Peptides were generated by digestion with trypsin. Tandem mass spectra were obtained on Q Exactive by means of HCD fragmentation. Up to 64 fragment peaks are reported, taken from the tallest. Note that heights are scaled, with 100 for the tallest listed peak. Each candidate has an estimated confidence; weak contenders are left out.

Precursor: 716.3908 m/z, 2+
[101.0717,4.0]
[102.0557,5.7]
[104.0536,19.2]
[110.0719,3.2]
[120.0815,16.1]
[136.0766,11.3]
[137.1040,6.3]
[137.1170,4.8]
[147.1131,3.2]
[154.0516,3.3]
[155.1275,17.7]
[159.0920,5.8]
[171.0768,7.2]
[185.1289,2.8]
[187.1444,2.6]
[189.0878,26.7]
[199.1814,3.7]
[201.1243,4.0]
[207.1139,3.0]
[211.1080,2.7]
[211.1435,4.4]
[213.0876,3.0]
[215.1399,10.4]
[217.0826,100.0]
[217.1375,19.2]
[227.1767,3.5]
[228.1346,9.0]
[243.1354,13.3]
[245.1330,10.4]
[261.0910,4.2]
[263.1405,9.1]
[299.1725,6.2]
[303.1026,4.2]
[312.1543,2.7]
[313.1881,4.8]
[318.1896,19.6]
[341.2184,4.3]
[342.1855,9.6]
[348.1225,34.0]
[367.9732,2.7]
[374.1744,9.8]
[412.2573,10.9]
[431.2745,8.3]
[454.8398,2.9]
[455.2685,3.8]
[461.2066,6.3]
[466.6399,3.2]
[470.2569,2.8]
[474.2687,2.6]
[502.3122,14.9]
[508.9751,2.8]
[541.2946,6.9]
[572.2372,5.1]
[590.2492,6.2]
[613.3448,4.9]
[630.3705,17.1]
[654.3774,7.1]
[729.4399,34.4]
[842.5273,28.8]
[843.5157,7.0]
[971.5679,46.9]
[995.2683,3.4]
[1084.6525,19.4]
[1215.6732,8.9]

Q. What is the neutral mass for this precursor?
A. Take the m/z, subtract 1.00728, multiply what remains by 2, and you get 1430.767 Da.

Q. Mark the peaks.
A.
ion	m/z
y1 +K(+8.01)	155.1275
y2 +Y	318.1896
y3 +I	431.2745
y4 +A	502.3122
y5 +Q	630.3705
y6 +V	729.4399
y7 +I	842.5273
y8 +E	971.5679
y9 +L	1084.6525
b2 +SE	217.0826
b3 +M	348.1225
b4 +L	461.2066
b5 +E	590.2492
y1-H2O	137.1170
y5-NH3	613.3448
b5-H2O	572.2372
a2	189.0878
int(AI)	185.1289
int(LE-CO)	215.1399
int(ML-CO)	217.1375
int(VQ)	228.1346
int(LE)	243.1354
int(ML)	245.1330
int(EM)	261.0910
int(VQA)	299.1725
int(QAI)	313.1881
int(IVQ)	341.2184
int(EML)	374.1744
int(IVQA)	412.2573
imm Q	101.0717
imm E	102.0557
imm M	104.0536
imm Y	136.0766

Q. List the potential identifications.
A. SEMLEIVQAIYK(+8.01)
Probability correct: 0.99

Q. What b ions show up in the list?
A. b2, b3, b4 and b5.

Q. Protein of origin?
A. Hippocalcin-like protein 1 (HPCAL1, P37235), residues 119 to 130.

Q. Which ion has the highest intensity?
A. The ion at m/z 217.0826 is b2, corresponding to the first 2 residues (SE), charge 1+.